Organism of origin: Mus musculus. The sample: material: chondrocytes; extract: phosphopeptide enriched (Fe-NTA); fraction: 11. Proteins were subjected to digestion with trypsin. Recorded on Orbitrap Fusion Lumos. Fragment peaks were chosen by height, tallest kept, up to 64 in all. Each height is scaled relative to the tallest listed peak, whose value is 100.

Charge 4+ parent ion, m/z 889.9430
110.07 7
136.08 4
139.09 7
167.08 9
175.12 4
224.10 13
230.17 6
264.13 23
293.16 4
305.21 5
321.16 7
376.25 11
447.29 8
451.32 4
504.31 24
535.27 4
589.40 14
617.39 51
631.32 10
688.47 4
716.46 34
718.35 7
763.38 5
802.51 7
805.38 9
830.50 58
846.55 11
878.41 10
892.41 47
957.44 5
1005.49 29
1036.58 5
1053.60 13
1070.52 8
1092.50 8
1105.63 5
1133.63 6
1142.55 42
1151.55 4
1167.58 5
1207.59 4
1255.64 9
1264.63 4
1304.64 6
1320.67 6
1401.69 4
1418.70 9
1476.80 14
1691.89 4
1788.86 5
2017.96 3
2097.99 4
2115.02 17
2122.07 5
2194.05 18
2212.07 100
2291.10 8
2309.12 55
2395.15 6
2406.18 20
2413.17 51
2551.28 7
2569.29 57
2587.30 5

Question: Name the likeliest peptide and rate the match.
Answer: (+304.21)-AAGLVNPGS(+79.97)PPPPTQQNQYIHISSSPQSSGR
Estimated probability: 99%

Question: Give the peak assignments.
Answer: 110.07 = imm. H | 136.08 = imm. Y | 175.12 = y1 | 305.21 = whole tag | 376.25 = b1 | 447.29 = b2 | 504.31 = b3 | 589.40 = a4 | 617.39 = b4 | 631.32 = y6 | 688.47 = a5 | 716.46 = b5 | 718.35 = y7 | 802.51 = a6 | 805.38 = y8 | 830.50 = b6 | 892.41 = y9 | 1005.49 = y10 | 1053.60 = b9-H3PO4 | 1142.55 = y11 | 1255.64 = y12 | 1418.70 = y13 | 1788.86 = y16 | 2017.96 = y18 | 2097.99 = y19-NH3 | 2115.02 = y19 | 2194.05 = y20-H2O | 2212.07 = y20 | 2291.10 = y21-H2O | 2309.12 = y21 | 2406.18 = y22

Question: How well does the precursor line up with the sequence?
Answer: The theoretical value, m/z 889.9431, yields a relative error of -0.1 ppm.

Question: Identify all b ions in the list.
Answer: b1, b2, b3, b4, b5 and b6.